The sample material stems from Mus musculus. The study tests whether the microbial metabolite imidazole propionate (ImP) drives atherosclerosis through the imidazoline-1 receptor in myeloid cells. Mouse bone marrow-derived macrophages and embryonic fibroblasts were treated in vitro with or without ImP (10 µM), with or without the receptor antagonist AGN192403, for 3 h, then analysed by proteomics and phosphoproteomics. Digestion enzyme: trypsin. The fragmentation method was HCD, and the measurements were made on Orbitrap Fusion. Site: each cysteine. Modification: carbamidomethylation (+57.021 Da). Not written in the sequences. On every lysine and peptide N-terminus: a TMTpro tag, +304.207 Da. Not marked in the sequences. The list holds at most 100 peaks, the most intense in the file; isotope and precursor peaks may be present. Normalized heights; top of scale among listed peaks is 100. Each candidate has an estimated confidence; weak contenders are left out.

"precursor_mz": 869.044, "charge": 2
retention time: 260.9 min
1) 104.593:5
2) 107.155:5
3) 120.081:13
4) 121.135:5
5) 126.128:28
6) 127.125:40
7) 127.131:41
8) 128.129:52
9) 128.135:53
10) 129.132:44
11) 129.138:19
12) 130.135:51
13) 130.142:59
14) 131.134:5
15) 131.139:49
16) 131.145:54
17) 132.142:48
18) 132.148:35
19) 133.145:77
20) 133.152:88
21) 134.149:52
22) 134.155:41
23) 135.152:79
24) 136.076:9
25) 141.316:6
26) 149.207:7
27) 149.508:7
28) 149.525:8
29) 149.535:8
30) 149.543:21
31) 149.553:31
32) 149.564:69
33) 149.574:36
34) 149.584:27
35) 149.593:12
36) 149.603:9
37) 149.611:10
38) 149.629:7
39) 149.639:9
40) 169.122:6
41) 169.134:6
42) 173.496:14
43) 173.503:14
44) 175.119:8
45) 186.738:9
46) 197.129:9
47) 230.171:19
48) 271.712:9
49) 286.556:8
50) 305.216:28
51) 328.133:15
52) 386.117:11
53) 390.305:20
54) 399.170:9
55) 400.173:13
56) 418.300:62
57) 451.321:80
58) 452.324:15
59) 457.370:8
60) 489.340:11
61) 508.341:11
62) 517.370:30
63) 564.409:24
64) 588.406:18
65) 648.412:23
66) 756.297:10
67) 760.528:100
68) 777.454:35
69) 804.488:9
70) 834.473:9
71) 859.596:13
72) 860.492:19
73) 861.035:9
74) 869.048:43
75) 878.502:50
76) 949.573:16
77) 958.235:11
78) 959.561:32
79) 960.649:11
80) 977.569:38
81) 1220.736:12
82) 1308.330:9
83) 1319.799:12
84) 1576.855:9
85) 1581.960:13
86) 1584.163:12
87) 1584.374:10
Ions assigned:
- y1, 451.321
- y2, 564.409
- y4, 760.528
- y5, 859.596
- y6, 960.649
- y8, 1220.736
- y9, 1319.799
- b1, 418.300
- b2, 517.370
- b3, 648.412
- b4, 777.454
- b5, 878.502
- b6, 977.569
- b5-H2O, 860.492
- b6-H2O, 959.561
- a1, 390.305
- a6, 949.573
- prec++, 869.048
- VP-CO internal, 169.134
- VP internal, 197.129
- cleaved tag, 305.216
- reporter ion, 126.128
- reporter ion, 127.125
- reporter ion, 127.131
- reporter ion, 128.129
- reporter ion, 128.135
- reporter ion, 129.132
- reporter ion, 129.138
- reporter ion, 130.135
- reporter ion, 130.142
- reporter ion, 131.134
- reporter ion, 131.139
- reporter ion, 131.145
- reporter ion, 132.142
- reporter ion, 132.148
- reporter ion, 133.145
- reporter ion, 133.152
- reporter ion, 134.149
- reporter ion, 134.155
- reporter ion, 135.152
- y1 iso1, 452.324
Leading candidate: IVMETVPVLK, high, 99%
Elemental formula: C68[13C]14H143N13[15N]4O20S
Explained intensity: 73%
From protein: NF-kappa-B essential modulator (Ikbkg, O88522)
Location: 286-295
Precursor neutral mass: 1736.073 Da
Stretches of unproven order: P7-V8